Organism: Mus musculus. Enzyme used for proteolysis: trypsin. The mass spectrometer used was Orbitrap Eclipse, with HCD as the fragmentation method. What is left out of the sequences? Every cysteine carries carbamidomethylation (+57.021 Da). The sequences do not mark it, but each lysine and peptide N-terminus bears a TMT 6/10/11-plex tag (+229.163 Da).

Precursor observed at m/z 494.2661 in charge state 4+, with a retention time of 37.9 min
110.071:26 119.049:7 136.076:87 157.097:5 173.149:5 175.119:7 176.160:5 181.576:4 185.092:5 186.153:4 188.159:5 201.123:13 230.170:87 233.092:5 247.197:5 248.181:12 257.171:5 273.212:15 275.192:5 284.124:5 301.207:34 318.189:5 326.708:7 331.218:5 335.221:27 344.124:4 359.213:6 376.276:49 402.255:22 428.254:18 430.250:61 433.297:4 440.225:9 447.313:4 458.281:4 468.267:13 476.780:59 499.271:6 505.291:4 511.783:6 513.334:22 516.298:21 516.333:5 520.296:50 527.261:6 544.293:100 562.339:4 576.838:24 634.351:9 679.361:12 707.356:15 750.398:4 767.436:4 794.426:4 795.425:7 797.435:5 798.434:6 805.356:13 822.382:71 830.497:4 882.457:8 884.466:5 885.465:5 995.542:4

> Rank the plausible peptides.
1. AENYDISPADRHK (0.99)

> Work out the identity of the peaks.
{"110.07": "imm(H)", "136.08": "imm(Y)", "157.10": "internal SP-28", "185.09": "internal SP", "201.12": "internal IS", "230.17": "tag ion", "257.17": "y2^2+", "273.21": "a1", "284.12": "internal PAD", "301.21": "b1", "318.19": "y6^3+", "326.71": "y3-17^2+", "335.22": "y3^2+", "376.28": "y1", "402.26": "a2", "428.25": "y5^2+", "430.25": "b2", "440.23": "internal PADR", "468.27": "y6-17^2+", "476.78": "y6^2+", "511.78": "y7-17^2+", "513.33": "y2", "516.30": "a3", "520.30": "y7^2+", "527.26": "b3-17", "544.29": "b3", "576.84": "y8^2+", "634.35": "y9^2+", "679.36": "a4", "707.36": "b4", "767.44": "y4-17", "805.36": "b5-17", "822.38": "b5"}

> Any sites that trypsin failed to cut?
The peptide has 1, after R11.

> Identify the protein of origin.
Ubiquitin-like modifier-activating enzyme 1 (Uba1, Q02053), residues 870 to 882.

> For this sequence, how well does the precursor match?
From the calculated m/z, 494.2666, an error of -1.0 ppm follows.